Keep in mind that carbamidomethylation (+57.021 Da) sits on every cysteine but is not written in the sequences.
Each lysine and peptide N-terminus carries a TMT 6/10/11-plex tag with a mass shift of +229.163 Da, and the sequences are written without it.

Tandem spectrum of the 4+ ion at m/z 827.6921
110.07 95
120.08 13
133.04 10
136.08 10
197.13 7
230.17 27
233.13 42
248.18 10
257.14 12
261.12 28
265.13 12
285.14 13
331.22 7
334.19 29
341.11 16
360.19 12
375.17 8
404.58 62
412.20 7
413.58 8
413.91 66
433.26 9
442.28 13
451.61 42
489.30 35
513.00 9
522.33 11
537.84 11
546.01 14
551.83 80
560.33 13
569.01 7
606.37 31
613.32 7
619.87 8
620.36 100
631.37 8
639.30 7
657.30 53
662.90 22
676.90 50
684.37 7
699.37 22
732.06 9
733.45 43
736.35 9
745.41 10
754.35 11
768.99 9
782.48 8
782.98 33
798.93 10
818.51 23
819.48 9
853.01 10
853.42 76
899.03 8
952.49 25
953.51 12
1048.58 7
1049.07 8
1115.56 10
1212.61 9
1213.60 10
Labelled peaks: imm H at 110.07, imm F at 120.08, imm C(cam) at 133.04, imm Y at 136.08, int VP at 197.13, tag ion at 230.17, int PY-CO at 233.13, int HF-CO at 257.14, int PY at 261.12, int HF at 285.14, b1+ at 331.22, int PVH at 334.19, int PYV at 360.19, int NPY at 375.17, b7+++ at 413.91, int VPVH at 433.26, b8+++ at 451.61, b9+++ at 489.30, b10+++ at 522.33, b11+++ at 546.01, b6++ at 551.83, b3+ at 560.33, b7++ at 620.36, b4+ at 631.37, y6-H2O+ at 639.30, y6+ at 657.30, b8++ at 676.90, b9++ at 733.45, b5+ at 745.41, b10++ at 782.98, b11++ at 818.51, y8+ at 853.42, y9+ at 952.49, b15++ at 1048.58, y10+ at 1115.56, y11+ at 1212.61
ID: TTQANKHIIVACEGNPYVPVHFD(-h2o)ASV
Reliability: 65%
Alternative assignments: TTQANKHIIVACEGNPYVPVHFDAS(-h2o)V, 20%
The site of the modification is ambiguous.

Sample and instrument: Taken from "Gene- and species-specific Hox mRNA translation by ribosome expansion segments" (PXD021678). The biological source of the sample is Mus musculus. Sample conditions: strain: C3H/10T1/2; material: cell lysate; extract: 4xS1m aptamer RNA pulldown, RNase A eluate. The proteins underwent trypsin digestion. Acquisition details: instrument LTQ Orbitrap Elite, fragmentation HCD.